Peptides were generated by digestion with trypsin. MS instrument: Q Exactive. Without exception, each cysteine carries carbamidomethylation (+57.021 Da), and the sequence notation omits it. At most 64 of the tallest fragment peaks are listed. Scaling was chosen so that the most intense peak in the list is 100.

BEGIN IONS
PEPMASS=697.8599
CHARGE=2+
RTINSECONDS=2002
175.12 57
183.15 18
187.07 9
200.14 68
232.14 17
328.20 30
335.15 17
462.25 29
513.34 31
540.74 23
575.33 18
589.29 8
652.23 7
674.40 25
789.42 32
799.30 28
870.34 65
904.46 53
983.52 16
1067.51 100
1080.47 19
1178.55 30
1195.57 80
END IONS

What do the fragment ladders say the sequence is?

The neutral mass is 1393.705 Da for the 2+ precursor at m/z 697.8599.

y ladder, starting at 19.018 for water plus a proton, read from the C-terminus:
y1 175.12: +156.10 = R
y2 232.14: +57.02 = G
y4 462.25: +230.11 = a gap that could be E + T, or M + V
y5 575.33: +113.08 = L/I
y6 674.40: +99.07 = V
y7 789.42: +115.02 = D
y8 904.46: +115.04 = D
y9 1067.51: +163.05 = Y
y10 1195.57: +128.06 = Q
Gap from the last y ion to MH+: 199.14 = a gap that could be A + K

The b ions, taken from the N-terminus, build up from a proton (1.007):
b2 200.14: +199.13 = a gap that could be A + K
b3 328.20: +128.06 = Q

Result: {199.13}QYDDVL{230.11}GR, incomplete where a mass is shown. Mass does not tell L from I, so L stands for either.

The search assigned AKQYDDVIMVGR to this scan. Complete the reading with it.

The gap of 199.13 is AK, calculated 199.132.
The gap of 230.11 is MV, calculated 230.109.
Peptide mass: 1393.702 Da (calculated).

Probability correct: 99%
Annotated peaks:
y1 175.12
b2 200.14
y2 232.14
b3 328.20
y4 462.25
y5 575.33
y10-H2O++ 589.29
y6 674.40
y7 789.42
y8 904.46
y9 1067.51
y10-NH3 1178.55
y10 1195.57